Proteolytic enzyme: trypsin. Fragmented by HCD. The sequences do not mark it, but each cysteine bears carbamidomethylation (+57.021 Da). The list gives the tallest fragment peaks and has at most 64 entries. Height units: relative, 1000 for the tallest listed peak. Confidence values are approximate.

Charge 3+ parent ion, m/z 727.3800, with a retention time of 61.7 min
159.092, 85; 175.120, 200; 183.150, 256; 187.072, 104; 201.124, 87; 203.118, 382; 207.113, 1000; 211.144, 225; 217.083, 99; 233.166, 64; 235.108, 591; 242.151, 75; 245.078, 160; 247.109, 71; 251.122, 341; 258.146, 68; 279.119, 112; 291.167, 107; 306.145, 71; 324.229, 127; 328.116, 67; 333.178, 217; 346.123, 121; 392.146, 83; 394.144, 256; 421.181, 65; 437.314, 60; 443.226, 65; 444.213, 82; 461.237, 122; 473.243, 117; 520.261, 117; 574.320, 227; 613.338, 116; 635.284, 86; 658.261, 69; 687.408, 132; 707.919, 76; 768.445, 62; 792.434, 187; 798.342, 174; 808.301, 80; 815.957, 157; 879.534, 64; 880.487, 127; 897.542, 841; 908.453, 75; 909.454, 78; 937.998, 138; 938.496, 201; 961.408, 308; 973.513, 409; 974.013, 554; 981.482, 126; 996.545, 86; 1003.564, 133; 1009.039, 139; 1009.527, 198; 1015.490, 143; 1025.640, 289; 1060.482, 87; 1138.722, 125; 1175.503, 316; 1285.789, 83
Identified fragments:
183.150,internal PI-CO
187.072,internal AD
207.113,a2
211.144,internal PI
217.083,internal TD
235.108,b2
242.151,internal LQ
245.078,internal DE
258.146,y2-H2O
306.145,b3
324.229,internal PII
328.116,internal DET-H2O
333.178,y3
346.123,internal DET
392.146,internal DEF
437.314,internal PIIL
443.226,y4-H2O
444.213,y4-NH3
461.237,y4
574.320,y5
687.408,y6
707.919,y12²⁺
815.957,y14²⁺
879.534,y8-H2O
880.487,y15²⁺
897.542,y8
937.998,y16²⁺
938.496,y16²⁺ M+1
973.513,y17²⁺
974.013,y17²⁺ M+1
1009.039,y18²⁺
1025.640,y9
1138.722,y10
1285.789,y11
Best candidate: YAADETDEFLKPIILQGEK
Match probability: 99%
Precursor mass error: +6.1 ppm | Matched intensity: 62% | Cleavages seen: 14 of 18 | Stretches of unproven order: T6-D7, P12-I13, G17-K19
Apparently also in the isolation window: FMDVYYDVMDR, charge 2, m/z 727.31; its peaks: y1 175.120, b2 279.119, b3 394.144, y5 635.284, y6 798.342, y7 961.408, y8 1060.482, y9 1175.503